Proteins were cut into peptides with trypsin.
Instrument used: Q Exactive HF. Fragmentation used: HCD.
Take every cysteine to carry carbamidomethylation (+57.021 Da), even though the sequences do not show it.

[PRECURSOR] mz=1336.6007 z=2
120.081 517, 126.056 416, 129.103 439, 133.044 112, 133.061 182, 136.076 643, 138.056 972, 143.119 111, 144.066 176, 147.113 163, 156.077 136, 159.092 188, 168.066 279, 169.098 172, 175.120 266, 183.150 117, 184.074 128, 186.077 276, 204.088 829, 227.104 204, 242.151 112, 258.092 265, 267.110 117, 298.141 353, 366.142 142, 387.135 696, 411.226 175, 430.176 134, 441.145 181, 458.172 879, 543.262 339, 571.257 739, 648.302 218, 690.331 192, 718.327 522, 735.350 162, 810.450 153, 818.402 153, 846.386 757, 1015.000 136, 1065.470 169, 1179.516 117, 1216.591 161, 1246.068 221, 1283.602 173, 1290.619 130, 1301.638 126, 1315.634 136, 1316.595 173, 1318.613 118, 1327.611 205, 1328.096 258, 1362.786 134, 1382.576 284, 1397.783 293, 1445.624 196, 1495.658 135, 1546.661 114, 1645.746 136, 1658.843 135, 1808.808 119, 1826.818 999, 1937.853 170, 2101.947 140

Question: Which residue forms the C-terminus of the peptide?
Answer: Y, that is, tyrosine.

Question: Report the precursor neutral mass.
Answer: The expression (m/z − 1.00728) × 2 evaluates to 2671.187 Da.

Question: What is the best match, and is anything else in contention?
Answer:
* CPEALFQPSFLGMESCGIHETVY | secure

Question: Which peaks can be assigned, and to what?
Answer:
ion	m/z
F immonium	120.08
a1	133.04
Y immonium	136.08
internal PE	227.10
b2	258.09
internal HE	267.11
internal PEA	298.14
b3	387.14
internal PEAL	411.23
a4	430.18
b4	458.17
a5	543.26
b5	571.26
y5	648.30
a6	690.33
b6	718.33
y7	818.40
b7	846.39
y9	1065.47
b22(2+)	1246.07
b11	1290.62
precursor-NH3(2+)	1328.10
y12	1382.58
y13	1495.66
y16-H2O	1808.81
y16	1826.82
y17-NH3	1937.85
y18	2101.95

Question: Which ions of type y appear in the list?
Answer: y5, y7, y9, y12, y13, y16 and y18.

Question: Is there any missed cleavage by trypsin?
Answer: None.

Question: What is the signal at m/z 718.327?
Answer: It is b6 at m/z 718.327: the first 6 residues (CPEALF), charge 1+.